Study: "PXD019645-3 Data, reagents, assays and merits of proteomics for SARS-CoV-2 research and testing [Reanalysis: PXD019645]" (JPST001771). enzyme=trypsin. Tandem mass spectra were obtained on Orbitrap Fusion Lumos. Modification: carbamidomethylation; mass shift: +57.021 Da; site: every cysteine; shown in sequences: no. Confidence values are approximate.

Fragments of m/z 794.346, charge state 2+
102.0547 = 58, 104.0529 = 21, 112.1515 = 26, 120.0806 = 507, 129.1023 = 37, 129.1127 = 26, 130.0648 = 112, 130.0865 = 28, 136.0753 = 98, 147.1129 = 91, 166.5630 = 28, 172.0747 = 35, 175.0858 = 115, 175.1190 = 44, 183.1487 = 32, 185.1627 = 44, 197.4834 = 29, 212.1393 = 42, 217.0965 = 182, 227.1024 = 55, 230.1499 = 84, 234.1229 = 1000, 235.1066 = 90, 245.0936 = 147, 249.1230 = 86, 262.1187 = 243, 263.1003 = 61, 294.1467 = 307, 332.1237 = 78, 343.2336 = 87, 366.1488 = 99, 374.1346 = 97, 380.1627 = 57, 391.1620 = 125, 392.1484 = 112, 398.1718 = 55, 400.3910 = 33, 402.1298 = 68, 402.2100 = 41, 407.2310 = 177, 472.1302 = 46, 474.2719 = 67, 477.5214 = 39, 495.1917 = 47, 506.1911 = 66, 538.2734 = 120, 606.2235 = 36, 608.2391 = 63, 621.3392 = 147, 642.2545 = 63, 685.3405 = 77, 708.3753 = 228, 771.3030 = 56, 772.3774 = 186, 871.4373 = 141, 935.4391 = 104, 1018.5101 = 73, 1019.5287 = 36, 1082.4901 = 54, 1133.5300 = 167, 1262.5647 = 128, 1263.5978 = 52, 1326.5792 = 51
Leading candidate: NFEDFYSFMIM[+15.9949]K
Confidence: 99%
Mods: oxidation on M11 | Monoisotopic mass: 1586.6785 Da | Explained intensity: 77% | Cleavages seen: 10 of 11 | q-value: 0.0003
Annotation:
  234.1229 a2
  120.0806 immonium F
  294.1467 y2
  262.1187 b2
  708.3753 y6-CH4SO
  772.3774 y6
  217.0965 internal SF-H2O
  407.2310 y3
  1133.5300 y9-CH4SO
  245.0936 b2-NH3
  621.3392 y5-CH4SO
  871.4373 y7-CH4SO
  391.1620 b3
  538.2734 y4
  392.1484 internal FED
  935.4391 y7
  366.1488 internal SFM
  136.0753 immonium Y
  374.1346 b3-NH3
  147.1129 y1
  235.1066 internal SF
  343.2336 y3-CH4SO
  230.1499 y2-CH4SO
  685.3405 y5
  1018.5101 y8-CH4SO
  474.2719 y4-CH4SO
  506.1911 b4
  102.0547 immonium E
  380.1627 internal FYS-H2O
  398.1718 internal FYS
  1082.4901 y8
  1326.5792 y10
  129.1023 y1-H2O
  130.0865 y1-NH3
  104.0529 immonium M